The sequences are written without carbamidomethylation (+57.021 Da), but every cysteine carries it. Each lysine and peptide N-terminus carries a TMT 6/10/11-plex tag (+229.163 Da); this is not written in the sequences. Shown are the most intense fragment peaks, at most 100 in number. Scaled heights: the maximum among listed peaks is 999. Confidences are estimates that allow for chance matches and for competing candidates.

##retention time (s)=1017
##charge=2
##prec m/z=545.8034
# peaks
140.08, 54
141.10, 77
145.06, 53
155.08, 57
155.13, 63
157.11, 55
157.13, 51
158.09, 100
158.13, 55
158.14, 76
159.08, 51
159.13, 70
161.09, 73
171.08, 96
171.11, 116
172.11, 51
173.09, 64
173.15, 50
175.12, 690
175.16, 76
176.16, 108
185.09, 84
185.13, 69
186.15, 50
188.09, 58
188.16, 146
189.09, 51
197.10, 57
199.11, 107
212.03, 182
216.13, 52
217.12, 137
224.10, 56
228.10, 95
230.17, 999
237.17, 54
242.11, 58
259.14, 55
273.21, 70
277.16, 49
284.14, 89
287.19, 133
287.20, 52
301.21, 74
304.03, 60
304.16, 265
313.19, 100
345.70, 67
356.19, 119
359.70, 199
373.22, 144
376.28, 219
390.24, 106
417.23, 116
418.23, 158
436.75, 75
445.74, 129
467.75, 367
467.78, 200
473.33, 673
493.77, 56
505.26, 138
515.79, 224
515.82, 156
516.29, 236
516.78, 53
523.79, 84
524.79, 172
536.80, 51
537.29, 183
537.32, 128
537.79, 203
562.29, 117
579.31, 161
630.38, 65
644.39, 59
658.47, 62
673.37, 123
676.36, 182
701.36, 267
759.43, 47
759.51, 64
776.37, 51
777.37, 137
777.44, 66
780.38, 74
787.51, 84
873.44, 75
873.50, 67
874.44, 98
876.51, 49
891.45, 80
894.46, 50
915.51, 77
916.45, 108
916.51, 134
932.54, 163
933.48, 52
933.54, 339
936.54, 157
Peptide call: GMSGRPTR - probable, 95%
Mods: only the fixed ones | Chemical formula: C41[13C]4H80N15[15N]O13S | Calculated monoisotopic mass: 1089.5916 Da | Precursor mass error: +0.6 ppm | Bonds covered: 6 of 7 | From protein: Cytosol aminopeptidase (Lap3, Q9CPY7) | Position in protein: 498-505 | Protein's organism: Mus musculus
Identified fragments:
  175.12 y1+
  373.22 y3+
  287.19 b1+
  418.23 b2+
  505.26 b3+
  562.29 b4+
  359.70 b5++
  157.11 y1-H2O+
  158.09 y1-NH3+
  259.14 y2-NH3+
  356.19 y3-NH3+
  701.36 b5-NH3+
  390.24 a2+
  536.80 prec-H2O++
  537.29 prec-NH3++
  230.17 cleaved tag
  537.79 prec-NH3++ 13C

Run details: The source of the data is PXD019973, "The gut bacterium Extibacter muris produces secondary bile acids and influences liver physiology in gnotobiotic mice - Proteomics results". Sample origin: Mus musculus. Sample details: material: liver. The peptides result from digestion with trypsin. MS/MS acquired on Q Exactive HF.